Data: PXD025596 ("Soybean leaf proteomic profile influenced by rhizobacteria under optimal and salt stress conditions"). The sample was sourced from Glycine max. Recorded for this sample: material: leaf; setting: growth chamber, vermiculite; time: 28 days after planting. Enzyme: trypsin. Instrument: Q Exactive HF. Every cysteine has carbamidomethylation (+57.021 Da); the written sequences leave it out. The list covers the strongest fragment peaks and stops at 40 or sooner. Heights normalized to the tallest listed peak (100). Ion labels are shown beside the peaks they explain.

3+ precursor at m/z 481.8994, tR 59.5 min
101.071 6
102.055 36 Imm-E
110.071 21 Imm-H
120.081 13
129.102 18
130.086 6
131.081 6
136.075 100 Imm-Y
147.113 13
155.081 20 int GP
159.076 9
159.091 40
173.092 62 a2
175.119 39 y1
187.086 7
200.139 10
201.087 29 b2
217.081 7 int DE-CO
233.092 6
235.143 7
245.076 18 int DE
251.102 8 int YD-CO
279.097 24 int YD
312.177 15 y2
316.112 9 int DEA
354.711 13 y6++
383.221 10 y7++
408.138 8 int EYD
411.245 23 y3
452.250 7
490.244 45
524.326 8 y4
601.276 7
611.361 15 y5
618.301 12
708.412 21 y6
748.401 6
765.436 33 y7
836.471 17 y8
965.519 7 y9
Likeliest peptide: AEYDEAGPSIVHR, probability 99%
Calculated monoisotopic mass: 1442.6790 Da | Precursor error: -1.8 ppm | Share of listed intensity explained: 71% | Backbone bonds with an ion: 10 of 12 | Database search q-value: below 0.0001 | Precursor neutral mass: 1442.676 Da | Residues the ladder does not order: A1-E2, Y3-D4